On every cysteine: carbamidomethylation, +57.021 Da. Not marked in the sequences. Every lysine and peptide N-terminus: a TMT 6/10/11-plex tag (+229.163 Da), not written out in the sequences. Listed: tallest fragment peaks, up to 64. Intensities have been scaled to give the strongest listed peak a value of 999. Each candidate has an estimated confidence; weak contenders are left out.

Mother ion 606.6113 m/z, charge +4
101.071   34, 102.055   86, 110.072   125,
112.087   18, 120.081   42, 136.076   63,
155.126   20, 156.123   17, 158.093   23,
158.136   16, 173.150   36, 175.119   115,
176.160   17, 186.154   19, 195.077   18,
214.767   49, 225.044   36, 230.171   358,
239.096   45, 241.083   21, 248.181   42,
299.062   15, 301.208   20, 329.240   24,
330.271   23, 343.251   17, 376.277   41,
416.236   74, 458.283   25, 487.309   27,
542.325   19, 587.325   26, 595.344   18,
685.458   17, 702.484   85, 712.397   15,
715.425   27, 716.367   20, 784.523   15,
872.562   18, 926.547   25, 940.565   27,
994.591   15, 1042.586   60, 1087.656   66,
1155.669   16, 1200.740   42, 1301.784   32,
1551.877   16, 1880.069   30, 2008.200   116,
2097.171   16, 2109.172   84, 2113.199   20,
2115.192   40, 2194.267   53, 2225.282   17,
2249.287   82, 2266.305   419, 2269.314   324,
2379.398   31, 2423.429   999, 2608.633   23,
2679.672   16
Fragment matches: 175.119 is y1, 702.484 is y4, 994.591 is y6, 1551.877 is y12, 2008.200 is y14, 301.208 is b1, 416.236 is b2, 872.562 is b4, 1087.656 is b7, 1200.740 is b8, 1301.784 is b9, 715.425 is b10^2, 158.093 is y1-17, 685.458 is y4-17, 487.309 is a3, 2423.429 is parent, 101.071 is imm Q, 102.055 is imm E, 112.087 is imm R-17, 136.076 is imm Y, 230.171 is intact tag
Shortlist:
1. ADVKGGTLTQYEGKLR (secure)
PTMs: only the fixed ones | Elemental formula: C99[13C]12H186N25[15N]3O31 | Theoretical neutral mass: 2422.4152 Da | Intensity explained: 52% | Bond coverage: 9 of 15 | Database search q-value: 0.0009 | Source protein: UTP--glucose-1-phosphate uridylyltransferase (UGP2, Q16851) | Protein positions: 288-303 | Neutral mass: 2422.416 Da | Residues the ladder does not order: V3-K4, G5-T7, Y11-E12, G13-L15

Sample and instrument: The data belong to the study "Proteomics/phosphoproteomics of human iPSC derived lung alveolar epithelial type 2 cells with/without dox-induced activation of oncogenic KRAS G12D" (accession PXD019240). Taxon: Homo sapiens. Sample details: strain: iPSC line with NKX2-1 GFP and SFTPC tdTomato reporters; material: iPSC-derived alveolar epithelial type 2 cells; genotype: doxycycline-inducible KRAS G12D in AAVS1; extract: whole proteome; tmt mix: doxycycline vs vehicle. Peptides were produced with trypsin as the protease. MS used: Q Exactive HF-X. These are deconvoluted peaks, so an ion of higher charge, the precursor included, can appear at its 1+ m/z.